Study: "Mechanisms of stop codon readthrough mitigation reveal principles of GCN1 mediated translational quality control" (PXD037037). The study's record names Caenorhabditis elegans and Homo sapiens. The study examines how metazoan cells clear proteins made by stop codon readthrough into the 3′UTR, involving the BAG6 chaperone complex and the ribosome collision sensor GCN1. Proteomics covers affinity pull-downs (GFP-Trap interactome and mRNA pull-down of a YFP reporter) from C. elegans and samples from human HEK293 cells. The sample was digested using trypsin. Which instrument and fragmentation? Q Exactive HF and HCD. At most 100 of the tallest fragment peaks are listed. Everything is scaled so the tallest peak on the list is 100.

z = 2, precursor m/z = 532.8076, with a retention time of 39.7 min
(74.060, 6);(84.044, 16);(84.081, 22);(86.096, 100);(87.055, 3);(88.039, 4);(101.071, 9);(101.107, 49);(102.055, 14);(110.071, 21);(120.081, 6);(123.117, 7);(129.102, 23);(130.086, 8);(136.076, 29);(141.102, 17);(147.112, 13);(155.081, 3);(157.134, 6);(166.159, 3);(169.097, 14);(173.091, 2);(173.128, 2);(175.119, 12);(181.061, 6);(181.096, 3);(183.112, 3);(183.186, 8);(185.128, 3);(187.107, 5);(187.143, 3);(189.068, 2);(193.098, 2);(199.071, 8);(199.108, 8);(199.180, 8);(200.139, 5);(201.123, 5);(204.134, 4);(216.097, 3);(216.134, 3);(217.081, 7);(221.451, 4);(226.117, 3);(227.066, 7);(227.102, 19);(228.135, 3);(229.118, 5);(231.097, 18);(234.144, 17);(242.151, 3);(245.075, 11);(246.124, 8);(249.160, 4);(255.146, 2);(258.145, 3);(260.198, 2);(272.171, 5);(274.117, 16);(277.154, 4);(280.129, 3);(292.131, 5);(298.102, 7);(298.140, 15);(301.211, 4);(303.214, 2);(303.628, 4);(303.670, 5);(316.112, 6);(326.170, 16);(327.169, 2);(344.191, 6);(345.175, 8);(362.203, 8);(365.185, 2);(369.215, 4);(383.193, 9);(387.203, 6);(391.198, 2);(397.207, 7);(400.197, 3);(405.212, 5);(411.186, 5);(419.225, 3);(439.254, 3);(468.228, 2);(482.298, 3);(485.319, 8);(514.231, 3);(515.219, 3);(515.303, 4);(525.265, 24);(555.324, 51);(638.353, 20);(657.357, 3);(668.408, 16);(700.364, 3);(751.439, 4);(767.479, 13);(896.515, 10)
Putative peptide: APEVLPK(+58.01)PR
Reliability: 75%
Precursor neutral mass: 1063.601 Da
Fragment assignments:
- y1, 175.119
- y2, 272.171
- y4, 555.324
- y5, 668.408
- y6, 767.479
- y7, 896.515
- b2, 169.097
- b3, 298.140
- b4, 397.207
- y2-NH3, 255.146
- b3-H2O, 280.129
- a2, 141.102
- a4, 369.215
- int PEV, 326.170
- int PEVL, 439.254
- immonium E-H2O, 84.044
- immonium L/I, 86.096
- immonium E, 102.055